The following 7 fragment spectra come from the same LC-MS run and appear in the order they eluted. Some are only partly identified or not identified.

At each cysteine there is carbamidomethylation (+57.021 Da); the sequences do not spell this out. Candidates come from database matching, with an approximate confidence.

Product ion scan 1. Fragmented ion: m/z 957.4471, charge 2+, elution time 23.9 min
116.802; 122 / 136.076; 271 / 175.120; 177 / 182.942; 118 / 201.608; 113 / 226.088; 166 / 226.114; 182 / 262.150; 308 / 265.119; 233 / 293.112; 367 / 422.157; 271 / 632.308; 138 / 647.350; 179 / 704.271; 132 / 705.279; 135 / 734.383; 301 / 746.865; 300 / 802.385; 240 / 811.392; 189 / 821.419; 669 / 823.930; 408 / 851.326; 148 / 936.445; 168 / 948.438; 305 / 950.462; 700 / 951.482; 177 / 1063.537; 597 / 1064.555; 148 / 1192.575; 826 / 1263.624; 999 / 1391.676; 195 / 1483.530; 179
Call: YEETQAELESSQKESR (confidence 99%)
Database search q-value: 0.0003
Protein match: LOW QUALITY PROTEIN: myosin-7B (MYH7B, A0ABM5G4M9)
Protein's organism: Pogona vitticeps
Order not shown by the fragments: Y1-E2, Q12-E14
Fragment ions: 175.120 (y1) | 262.150 (y2) | 647.350 (y5) | 734.383 (y6) | 821.419 (y7) | 950.462 (y8) | 1063.537 (y9) | 1192.575 (y10) | 1263.624 (y11) | 632.308 (y11²⁺) | 1391.676 (y12) | 746.865 (y13²⁺) | 811.392 (y14²⁺) | 293.112 (b2) | 422.157 (b3) | 851.326 (b7) | 802.385 (y14-H2O²⁺) | 705.279 (b6-NH3) | 265.119 (a2) | 948.438 (prec-H2O²⁺) | 136.076 (imm Y)

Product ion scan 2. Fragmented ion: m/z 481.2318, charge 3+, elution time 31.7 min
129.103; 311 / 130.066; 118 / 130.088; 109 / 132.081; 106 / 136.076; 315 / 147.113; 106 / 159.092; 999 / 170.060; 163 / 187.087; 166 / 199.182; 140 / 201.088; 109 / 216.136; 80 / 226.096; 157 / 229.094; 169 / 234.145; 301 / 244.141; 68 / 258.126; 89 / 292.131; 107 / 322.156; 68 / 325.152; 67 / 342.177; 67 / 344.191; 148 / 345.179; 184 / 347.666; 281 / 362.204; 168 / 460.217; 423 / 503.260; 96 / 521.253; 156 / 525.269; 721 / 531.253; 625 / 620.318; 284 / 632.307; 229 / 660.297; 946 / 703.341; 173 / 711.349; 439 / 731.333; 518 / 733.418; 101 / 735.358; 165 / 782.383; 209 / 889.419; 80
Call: SRSEAEAWYQSK (confidence 99%)
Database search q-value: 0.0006
Protein match: Keratin, type II cytoskeletal 6A-like (LOC110090296, A0A6J0VBD4)
Protein's organism: Pogona vitticeps
Order not shown by the fragments: S1-R2, S3-E4
Fragment ions: 147.113 (y1) | 234.145 (y2) | 362.204 (y3) | 525.269 (y4) | 711.349 (y5) | 782.383 (y6) | 244.141 (b2) | 460.217 (b4) | 531.253 (b5) | 660.297 (b6) | 731.333 (b7) | 129.103 (y1-H2O) | 130.088 (y1-NH3) | 216.136 (y2-H2O) | 344.191 (y3-H2O) | 345.179 (y3-NH3) | 347.666 (y5-NH3²⁺) | 503.260 (a5) | 703.341 (a7) | 201.088 (int(EA)) | 258.126 (int(AW)) | 292.131 (int(YQ)) | 136.076 (imm Y) | 159.092 (imm W)

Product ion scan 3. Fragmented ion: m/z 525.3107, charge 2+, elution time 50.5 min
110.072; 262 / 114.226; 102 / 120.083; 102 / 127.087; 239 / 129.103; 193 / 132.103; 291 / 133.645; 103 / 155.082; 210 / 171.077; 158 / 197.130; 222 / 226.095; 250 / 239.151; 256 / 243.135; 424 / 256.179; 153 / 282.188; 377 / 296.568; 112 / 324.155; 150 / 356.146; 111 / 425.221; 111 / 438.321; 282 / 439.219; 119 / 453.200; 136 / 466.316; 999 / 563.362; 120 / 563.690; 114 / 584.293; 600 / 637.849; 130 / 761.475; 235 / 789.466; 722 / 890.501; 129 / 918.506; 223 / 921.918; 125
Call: VRPIPPEEL (confidence 90%)
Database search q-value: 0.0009
Protein match: Myomesin-2 (MYOM2, A0A6J0SPQ0)
Protein's organism: Pogona vitticeps
Order not shown by the fragments: V1-R2, P3-I4, P6-E7
Fragment ions: 132.103 (y1) | 584.293 (y5) | 256.179 (b2) | 466.316 (b4) | 563.362 (b5) | 282.188 (b5²⁺) | 789.466 (b7) | 918.506 (b8) | 243.135 (y2-H2O) | 239.151 (b2-NH3) | 438.321 (a4) | 761.475 (a7) | 324.155 (int(PPE)) | 356.146 (int(PEE)) | 453.200 (int(PPEE))

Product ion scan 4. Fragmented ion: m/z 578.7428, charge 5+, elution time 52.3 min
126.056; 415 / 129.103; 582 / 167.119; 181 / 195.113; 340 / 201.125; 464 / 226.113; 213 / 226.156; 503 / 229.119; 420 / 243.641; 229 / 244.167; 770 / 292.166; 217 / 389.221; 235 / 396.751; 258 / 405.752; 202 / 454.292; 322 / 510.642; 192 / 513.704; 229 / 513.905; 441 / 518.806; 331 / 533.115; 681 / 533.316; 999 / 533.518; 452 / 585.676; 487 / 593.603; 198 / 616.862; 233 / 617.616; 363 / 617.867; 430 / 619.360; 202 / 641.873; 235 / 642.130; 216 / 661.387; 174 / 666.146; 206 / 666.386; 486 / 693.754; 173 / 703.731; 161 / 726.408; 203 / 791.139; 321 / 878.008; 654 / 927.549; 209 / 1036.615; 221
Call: VEPPPPPPPKVPEAPKPVPEEKVPIPK (confidence 90%)
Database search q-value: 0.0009
Protein match: Titin (TTN, A0ABM5EUM0)
Protein's organism: Pogona vitticeps
Order not shown by the fragments: V1-E2, V11-P12, E13-P17, P19-E20, E21-I25, P26-K27
Fragment ions: 244.167 (y2) | 405.752 (y7²⁺) | 1036.615 (y9) | 518.806 (y9²⁺) | 927.549 (y17²⁺) | 661.387 (y18³⁺) | 693.754 (y19³⁺) | 513.704 (y24⁵⁺) | 533.115 (y25⁵⁺) | 229.119 (b2) | 616.862 (b12²⁺) | 878.008 (b17²⁺) | 585.676 (b17³⁺) | 129.103 (y1-H2O) | 226.156 (y2-H2O) | 396.751 (y7-H2O²⁺) | 201.125 (a2) | 292.166 (int(PPP)) | 389.221 (int(PPPP)) | 513.905 (y24⁵⁺ iso1) | 533.316 (y25⁵⁺ iso1) | 533.518 (y25⁵⁺ iso2)

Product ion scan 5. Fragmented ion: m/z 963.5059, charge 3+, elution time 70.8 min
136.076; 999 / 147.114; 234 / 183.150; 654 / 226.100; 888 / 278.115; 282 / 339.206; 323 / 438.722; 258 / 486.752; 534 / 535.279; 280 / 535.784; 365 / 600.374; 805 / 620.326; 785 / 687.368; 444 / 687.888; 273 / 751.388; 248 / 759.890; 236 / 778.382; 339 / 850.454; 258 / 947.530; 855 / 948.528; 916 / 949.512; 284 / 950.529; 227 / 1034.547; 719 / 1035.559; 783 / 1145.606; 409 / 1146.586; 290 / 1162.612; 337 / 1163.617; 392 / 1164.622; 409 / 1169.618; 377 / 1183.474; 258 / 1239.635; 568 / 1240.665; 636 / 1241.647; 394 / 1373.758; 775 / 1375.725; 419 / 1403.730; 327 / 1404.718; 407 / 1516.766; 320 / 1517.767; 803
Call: YSSNVRAPPPVAYNPIQSPSYPLAATK (confidence 90%)
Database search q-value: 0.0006
Order not shown by the fragments: Y1-V5, R6-A7, V11-A12, Y13-N14, P15-I16, S20-Y21, P22-T26
Fragment ions: 147.114 (y1) | 600.374 (y6) | 850.454 (y8) | 947.530 (y9) | 1034.547 (y10) | 1162.612 (y11) | 1169.618 (y22²⁺) | 778.382 (b7) | 486.752 (b9²⁺) | 535.279 (b10²⁺) | 1239.635 (b12) | 620.326 (b12²⁺) | 1516.766 (b14) | 1145.606 (y11-NH3) | 1241.647 (b23-NH3²⁺) | 278.115 (int(YN)) | 339.206 (int(PIQ)) | 136.076 (imm Y) | 535.784 (b10²⁺ iso1) | 948.528 (y9 iso1) | 1163.617 (y11 iso1) | 1164.622 (y11 iso2)

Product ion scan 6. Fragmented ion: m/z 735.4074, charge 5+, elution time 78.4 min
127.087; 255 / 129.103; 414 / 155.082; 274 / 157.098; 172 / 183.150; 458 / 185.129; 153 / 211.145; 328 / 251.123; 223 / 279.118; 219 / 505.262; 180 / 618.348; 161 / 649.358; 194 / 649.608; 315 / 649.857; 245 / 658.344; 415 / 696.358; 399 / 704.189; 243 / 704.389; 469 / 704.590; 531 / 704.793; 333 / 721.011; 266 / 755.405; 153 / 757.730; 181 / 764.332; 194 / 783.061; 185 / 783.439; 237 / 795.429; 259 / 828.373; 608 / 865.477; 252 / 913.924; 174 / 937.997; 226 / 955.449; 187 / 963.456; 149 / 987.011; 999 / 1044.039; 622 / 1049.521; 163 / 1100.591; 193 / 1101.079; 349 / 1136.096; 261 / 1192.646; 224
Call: VGPGPIVETKTPILAINPIDRPGEPENLHIAETGK (confidence 90%)
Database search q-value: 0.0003
Protein match: Titin (TTN, A0ABM5EUM0)
Protein's organism: Pogona vitticeps
Order not shown by the fragments: V1-G2, P3-T11, P12-I13, P18-L28, A31-K35
Fragment ions: 505.262 (y5) | 618.348 (y6) | 755.405 (y7) | 987.011 (y18²⁺) | 658.344 (y18³⁺) | 1044.039 (y19²⁺) | 696.358 (y19³⁺) | 1100.591 (y20²⁺) | 1136.096 (y21²⁺) | 757.730 (y21³⁺) | 1192.646 (y22²⁺) | 795.429 (y22³⁺) | 865.477 (y24³⁺) | 704.189 (y33⁵⁺) | 157.098 (b2) | 129.103 (a2) | 127.087 (int(GP-CO)) | 155.082 (int(GP)) | 183.150 (int(PI-CO)) | 185.129 (int(LA)) | 211.145 (int(PI)) | 704.389 (y33⁵⁺ iso1) | 704.590 (y33⁵⁺ iso2) | 704.793 (y33⁵⁺ iso3)

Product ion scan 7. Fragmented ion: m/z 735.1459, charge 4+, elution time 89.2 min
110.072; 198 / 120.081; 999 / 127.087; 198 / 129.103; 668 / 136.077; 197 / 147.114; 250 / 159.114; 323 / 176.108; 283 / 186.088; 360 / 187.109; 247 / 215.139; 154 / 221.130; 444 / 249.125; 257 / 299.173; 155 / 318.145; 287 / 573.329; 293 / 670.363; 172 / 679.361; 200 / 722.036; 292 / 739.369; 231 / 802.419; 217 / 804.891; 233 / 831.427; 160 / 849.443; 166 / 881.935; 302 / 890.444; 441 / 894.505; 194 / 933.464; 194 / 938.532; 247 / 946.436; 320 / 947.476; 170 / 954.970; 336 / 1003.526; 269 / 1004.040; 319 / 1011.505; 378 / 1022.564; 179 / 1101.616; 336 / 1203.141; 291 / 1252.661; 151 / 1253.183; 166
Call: FTSVVDSPVMVQAKQNALQLSDRLYK (confidence 60%)
Fragment ions: 147.114 (y1) | 894.505 (y7) | 1022.564 (y8) | 1101.616 (y19²⁺) | 249.125 (b2) | 129.103 (y1-H2O) | 318.145 (b3-H2O) | 221.130 (a2) | 299.173 (int(VQA)) | 120.081 (imm F) | 136.077 (imm Y)

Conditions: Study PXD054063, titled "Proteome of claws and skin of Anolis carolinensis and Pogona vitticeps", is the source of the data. Organisms in this study: Anolis carolinensis and Pogona vitticeps. Tissue lysed in urea/thiourea/CHAPSO/DTT at 70 °C, homogenized, reduced, alkylated, SP3 bead cleanup, trypsin/LysC digestion, SPE; nano-LC Ultimate 3000 with Orbitrap Exploris 480 and FAIMS. Experimental condition: material: back skin. Proteins were cut into peptides with trypsin. Instrument: Orbitrap Exploris 480, HCD.